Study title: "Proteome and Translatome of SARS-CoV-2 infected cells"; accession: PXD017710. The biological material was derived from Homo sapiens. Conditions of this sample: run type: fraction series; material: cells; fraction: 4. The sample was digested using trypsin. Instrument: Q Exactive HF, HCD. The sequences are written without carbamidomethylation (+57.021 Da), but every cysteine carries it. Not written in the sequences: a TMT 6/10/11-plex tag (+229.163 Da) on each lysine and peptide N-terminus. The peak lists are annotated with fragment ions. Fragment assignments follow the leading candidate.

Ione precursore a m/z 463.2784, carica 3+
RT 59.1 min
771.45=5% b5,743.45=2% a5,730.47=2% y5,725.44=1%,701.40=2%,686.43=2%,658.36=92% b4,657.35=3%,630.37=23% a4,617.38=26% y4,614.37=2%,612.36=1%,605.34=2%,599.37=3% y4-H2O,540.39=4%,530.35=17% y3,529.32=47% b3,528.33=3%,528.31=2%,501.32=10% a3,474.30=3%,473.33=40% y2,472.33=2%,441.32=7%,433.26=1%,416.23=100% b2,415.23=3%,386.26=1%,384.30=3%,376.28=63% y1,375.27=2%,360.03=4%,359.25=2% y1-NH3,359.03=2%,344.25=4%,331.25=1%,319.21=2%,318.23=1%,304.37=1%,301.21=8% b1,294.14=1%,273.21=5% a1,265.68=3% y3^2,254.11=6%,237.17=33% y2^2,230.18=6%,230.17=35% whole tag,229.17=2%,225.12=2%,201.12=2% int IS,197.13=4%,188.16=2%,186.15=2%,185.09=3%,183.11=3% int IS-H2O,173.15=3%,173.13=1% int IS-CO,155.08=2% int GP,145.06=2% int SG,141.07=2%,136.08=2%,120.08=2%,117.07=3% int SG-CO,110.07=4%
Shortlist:
* ADIEISGPK	very high, 99%
Mass error: +0.7 ppm; Share of listed intensity explained: 84%; Backbone bonds with an ion: 8 of 8; Source protein: Neuroblast differentiation-associated protein AHNAK (AHNAK, Q09666); Organism: Homo sapiens; Residues the ladder does not order: none